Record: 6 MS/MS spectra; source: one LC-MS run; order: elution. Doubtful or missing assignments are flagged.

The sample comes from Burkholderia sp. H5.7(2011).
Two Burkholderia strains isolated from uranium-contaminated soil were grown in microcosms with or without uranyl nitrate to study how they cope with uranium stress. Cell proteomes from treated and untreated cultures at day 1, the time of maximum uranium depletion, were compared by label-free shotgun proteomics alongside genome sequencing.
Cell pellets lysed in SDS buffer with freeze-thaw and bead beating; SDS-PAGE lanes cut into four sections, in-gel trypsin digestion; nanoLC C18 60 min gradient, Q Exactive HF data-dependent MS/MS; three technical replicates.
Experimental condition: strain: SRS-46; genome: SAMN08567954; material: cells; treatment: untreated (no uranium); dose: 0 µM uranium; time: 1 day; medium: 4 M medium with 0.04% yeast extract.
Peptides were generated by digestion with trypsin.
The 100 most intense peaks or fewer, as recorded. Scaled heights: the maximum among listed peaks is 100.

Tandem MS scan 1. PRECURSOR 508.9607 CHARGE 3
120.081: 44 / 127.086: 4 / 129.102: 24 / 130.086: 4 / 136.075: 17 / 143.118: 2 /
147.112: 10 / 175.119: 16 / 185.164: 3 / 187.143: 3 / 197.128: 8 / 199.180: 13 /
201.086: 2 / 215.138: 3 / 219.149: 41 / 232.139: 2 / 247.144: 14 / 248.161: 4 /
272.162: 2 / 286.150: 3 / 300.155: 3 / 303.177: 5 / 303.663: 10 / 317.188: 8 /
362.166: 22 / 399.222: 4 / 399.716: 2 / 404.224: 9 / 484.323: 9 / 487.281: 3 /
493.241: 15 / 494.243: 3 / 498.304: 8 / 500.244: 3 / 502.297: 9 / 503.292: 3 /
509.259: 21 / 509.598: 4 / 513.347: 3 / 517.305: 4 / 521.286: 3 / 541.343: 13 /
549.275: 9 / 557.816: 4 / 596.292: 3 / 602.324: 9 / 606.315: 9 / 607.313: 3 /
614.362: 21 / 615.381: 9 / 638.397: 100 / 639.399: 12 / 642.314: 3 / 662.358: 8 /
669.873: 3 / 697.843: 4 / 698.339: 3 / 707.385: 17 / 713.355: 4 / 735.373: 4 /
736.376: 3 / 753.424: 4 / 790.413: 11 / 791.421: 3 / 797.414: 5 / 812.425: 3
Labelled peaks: none made
Matches: not identified
Measured neutral mass: 1523.860 Da

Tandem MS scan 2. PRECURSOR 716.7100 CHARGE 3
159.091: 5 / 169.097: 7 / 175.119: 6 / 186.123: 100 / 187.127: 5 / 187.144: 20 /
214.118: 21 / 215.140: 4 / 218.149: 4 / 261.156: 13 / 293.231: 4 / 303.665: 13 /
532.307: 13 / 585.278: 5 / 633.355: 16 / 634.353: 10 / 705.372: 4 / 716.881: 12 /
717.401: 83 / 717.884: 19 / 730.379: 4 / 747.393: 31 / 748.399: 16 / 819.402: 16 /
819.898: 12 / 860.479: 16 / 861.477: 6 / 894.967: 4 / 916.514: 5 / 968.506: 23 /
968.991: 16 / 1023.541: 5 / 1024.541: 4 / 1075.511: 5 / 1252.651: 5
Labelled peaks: y3 261.156, y6 532.307, y7 633.355, y8 747.393, y9 860.479, y10 1023.541, b2 214.118, y8-NH3 730.379, a2 186.123, internal TL-CO 187.144, internal TL 215.140, a2 isotope 187.127, y7 isotope 634.353, y8 isotope 748.399, y9 isotope 861.477, y10 isotope 1024.541
Matches:
- NVFDGHKVDLYINTGTLGGK - 90%
Precursor mass error: +3.3 ppm
Matched intensity: 53%
Cleavages seen: 7 of 19
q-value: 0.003
Measured neutral mass: 2147.108 Da
Residues whose order the peaks leave open: N1-V2, F3-L10, G15-L17, G18-K20

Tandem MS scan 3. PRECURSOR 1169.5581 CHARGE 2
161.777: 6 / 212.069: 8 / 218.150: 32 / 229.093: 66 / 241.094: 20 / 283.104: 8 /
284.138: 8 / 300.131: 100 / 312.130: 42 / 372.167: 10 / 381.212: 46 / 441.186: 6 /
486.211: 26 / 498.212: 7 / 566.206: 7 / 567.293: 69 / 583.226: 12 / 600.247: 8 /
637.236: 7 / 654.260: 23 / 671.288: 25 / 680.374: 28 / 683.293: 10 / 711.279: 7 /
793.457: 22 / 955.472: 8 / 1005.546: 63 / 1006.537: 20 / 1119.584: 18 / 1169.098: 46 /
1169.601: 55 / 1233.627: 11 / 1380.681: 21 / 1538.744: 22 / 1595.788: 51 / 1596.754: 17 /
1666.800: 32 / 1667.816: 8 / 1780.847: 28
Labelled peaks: none made
Matches: not identified
Measured neutral mass: 2337.102 Da

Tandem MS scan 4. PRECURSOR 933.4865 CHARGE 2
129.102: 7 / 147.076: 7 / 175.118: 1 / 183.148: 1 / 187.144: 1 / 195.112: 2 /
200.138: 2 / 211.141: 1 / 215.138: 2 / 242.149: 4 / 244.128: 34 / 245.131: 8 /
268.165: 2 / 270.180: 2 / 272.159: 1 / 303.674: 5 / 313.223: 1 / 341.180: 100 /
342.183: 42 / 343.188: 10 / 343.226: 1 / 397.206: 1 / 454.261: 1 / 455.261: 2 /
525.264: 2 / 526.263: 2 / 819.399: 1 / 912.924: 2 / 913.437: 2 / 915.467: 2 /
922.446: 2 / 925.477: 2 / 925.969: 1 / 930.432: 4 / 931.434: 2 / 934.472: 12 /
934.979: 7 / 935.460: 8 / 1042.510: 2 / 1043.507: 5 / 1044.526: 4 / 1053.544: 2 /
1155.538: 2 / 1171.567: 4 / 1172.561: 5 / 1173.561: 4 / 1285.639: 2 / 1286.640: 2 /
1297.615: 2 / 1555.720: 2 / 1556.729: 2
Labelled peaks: none made
Matches: no confident match
Measured neutral mass: 1864.958 Da

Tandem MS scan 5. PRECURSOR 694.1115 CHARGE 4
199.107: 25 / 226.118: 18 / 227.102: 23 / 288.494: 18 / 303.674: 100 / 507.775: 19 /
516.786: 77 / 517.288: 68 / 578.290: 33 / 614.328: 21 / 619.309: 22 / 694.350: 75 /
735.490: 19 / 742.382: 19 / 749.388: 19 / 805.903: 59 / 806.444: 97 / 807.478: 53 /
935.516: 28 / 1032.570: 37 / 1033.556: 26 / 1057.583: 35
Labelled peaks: y8 935.516, y9 1032.570, y9^2 516.786, b5 619.309, b10^2 578.290, b15^2 805.903, y9-H2O^2 507.775, y9^2 isotope 517.288
Matches:
- VYENLVKGDHVIDAGMPESFNVLVK - 60%
- another sequence or form - 40%
Measured neutral mass: 2772.417 Da

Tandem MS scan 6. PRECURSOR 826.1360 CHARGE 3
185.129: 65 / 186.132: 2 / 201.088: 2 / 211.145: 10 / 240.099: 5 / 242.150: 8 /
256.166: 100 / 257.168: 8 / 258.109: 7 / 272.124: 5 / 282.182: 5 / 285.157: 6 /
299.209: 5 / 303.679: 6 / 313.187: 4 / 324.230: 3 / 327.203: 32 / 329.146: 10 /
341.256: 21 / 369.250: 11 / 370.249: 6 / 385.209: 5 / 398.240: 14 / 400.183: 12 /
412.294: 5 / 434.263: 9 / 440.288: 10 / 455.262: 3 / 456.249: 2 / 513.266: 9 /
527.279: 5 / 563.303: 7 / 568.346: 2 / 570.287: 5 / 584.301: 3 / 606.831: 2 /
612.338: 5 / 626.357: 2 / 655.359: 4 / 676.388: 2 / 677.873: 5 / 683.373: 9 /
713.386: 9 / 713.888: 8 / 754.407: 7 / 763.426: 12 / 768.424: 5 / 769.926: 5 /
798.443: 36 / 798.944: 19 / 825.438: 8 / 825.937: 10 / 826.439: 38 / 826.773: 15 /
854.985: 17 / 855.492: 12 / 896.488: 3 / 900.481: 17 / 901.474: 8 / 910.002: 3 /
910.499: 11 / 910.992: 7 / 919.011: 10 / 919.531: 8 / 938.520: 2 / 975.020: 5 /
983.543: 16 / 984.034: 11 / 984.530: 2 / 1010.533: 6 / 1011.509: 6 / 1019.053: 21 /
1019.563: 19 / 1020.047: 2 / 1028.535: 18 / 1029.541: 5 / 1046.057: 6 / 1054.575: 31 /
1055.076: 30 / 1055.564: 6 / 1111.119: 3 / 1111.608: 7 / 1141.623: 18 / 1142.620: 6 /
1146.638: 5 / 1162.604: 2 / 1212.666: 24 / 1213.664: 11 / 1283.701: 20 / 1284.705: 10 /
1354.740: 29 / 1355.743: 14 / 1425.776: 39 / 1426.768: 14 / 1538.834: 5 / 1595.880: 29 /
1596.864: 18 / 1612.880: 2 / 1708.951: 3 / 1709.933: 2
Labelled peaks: none made
Matches: no reliable match
Measured neutral mass: 2475.386 Da